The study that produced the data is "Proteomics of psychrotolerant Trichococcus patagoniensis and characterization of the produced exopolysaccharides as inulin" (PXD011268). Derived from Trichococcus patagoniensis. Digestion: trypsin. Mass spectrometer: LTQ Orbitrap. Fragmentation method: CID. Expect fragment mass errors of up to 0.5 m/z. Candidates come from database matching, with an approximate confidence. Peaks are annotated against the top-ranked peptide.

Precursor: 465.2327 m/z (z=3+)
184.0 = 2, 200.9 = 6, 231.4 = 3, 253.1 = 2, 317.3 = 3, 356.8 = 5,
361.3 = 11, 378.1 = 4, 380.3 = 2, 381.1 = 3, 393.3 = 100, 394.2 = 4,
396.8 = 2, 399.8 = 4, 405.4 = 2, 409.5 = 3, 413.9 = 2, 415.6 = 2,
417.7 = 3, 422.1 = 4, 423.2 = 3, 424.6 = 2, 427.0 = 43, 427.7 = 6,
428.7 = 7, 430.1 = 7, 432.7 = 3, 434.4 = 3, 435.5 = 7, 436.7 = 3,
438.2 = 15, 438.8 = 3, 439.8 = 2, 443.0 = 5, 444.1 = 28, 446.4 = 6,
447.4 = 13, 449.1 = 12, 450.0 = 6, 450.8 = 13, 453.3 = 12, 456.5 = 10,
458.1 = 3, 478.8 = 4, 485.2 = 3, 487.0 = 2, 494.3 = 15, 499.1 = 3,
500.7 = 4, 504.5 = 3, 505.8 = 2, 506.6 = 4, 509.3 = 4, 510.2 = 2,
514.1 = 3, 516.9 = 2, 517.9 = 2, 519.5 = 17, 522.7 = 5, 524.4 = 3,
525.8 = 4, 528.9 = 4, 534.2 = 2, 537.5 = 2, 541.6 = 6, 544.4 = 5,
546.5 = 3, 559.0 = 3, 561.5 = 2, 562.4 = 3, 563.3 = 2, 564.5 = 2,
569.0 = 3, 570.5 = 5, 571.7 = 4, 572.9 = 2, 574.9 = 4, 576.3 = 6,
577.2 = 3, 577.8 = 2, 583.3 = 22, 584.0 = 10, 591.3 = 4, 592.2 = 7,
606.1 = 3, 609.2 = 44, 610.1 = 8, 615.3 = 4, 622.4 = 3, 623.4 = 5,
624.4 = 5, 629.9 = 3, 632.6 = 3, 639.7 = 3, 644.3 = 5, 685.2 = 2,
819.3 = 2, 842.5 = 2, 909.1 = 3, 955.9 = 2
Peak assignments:
ion	m/z
y5	622.4
y6^2	393.3
y8^2	519.5
y9^2	583.3
y10^3	427.0
b5	609.2
y7^2 or b7^2	450.8
y4 or b4	494.3
b5+i	610.1
Best match: DLKHDYKAM[Oxidation]EK
Confidence in the match: 0.99
Modifications: oxidation on M9
Elemental formula: C60H96N16O20S
Error: +4.0 ppm
Backbone bonds with an ion: 5 of 10
Protein match: ATP-dependent Clp protease ATP-binding subunit ClpC (C8U37_12244, A0A2T5IC84)
Position in protein: 684-694
Protein's organism: Trichococcus patagoniensis